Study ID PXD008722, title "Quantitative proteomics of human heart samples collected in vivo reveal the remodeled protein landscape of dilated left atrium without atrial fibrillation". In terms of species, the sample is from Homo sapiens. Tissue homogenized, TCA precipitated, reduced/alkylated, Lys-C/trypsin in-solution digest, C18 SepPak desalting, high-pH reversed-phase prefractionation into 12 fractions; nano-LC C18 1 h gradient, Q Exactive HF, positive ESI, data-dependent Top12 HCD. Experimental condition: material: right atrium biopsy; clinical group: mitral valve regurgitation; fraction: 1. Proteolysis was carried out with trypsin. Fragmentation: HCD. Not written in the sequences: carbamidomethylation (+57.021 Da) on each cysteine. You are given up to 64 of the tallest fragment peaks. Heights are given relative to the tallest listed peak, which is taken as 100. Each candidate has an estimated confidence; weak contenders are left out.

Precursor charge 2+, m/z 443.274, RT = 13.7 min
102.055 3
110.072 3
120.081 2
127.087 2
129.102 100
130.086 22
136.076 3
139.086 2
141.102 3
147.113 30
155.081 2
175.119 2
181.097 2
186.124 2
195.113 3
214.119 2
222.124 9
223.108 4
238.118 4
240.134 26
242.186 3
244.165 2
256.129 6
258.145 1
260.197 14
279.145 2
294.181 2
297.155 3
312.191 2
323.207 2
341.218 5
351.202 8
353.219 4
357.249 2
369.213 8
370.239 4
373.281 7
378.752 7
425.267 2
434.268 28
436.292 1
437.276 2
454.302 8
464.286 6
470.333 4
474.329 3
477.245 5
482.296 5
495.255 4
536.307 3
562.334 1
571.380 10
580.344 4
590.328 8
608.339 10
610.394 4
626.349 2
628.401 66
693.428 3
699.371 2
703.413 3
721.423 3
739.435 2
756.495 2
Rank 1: EKGPTLLK
Confidence: 99%
Mods: none
Taxon: Homo sapiens
Stretches of unproven order: none
Identified fragments:
147.113 → y1
260.197 → y2
373.281 → y3
474.329 → y4
571.380 → y5
628.401 → y6
756.495 → y7
378.752 → y7²⁺
258.145 → b2
626.349 → b6
739.435 → b7
129.102 → y1-H2O
130.086 → y1-NH3
242.186 → y2-H2O
610.394 → y6-H2O
370.239 → y7-NH3²⁺
240.134 → b2-H2O
297.155 → b3-H2O
495.255 → b5-H2O
608.339 → b6-H2O
721.423 → b7-H2O
102.055 → a1
434.268 → prec-H2O²⁺
127.087 → internal-GP-CO
155.081 → internal-GP
186.124 → internal-KG
238.118 → internal-GPT-H2O
256.129 → internal-GPT
294.181 → internal-PTL-H2O
312.191 → internal-PTL
369.213 → internal-GPTL